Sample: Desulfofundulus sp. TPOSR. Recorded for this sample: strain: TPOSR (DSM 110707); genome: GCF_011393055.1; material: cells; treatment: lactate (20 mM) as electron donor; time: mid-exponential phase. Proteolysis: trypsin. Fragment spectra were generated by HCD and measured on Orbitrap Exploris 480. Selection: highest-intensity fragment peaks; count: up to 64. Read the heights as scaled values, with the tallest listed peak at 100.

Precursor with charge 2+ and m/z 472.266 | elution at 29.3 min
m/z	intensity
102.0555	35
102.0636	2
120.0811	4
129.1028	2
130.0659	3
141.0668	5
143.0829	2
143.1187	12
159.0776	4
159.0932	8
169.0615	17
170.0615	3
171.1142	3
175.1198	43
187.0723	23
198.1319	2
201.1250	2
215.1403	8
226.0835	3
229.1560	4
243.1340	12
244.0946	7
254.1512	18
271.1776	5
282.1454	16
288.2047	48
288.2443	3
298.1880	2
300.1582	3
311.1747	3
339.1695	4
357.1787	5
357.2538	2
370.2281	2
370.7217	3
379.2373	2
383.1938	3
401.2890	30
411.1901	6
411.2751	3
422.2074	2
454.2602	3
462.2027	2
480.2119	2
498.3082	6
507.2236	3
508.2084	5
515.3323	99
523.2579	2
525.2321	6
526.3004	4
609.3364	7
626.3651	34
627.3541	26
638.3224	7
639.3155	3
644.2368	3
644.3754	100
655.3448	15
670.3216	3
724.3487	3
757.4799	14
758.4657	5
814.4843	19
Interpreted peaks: 644.3754 is y5, 515.3323 is y4, 288.2047 is y2, 175.1198 is y1, 102.0555 is a1, 626.3651 is y5-H2O, 401.2890 is y3, 627.3541 is y5-NH3, 187.0723 is b2, 814.4843 is y7, 169.0615 is b2-H2O, 282.1454 is b3-H2O, 243.1340 is LE internal, 143.1187 is GL-CO internal, 215.1403 is LE-CO internal, 638.3224 is b6-H2O, 244.0946 is EN internal, 525.2321 is b5-H2O, 411.1901 is b4-H2O, 498.3082 is y4-NH3, 357.1787 is LEN internal, 271.1776 is y2-NH3, 339.1695 is LEN-H2O internal, 159.0776 is a2, 370.7217 is y6-NH3^2, 171.1142 is GL internal, 226.0835 is EN-H2O internal, 300.1582 is b3, 370.2281 is y6-H2O^2, 379.2373 is y6^2
Proposed peptides: {"EGLENILR": 0.99}
Elemental formula: C40H70N12O14
Backbone bonds with an ion: 7 of 7
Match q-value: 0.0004
Residues whose order the peaks leave open: none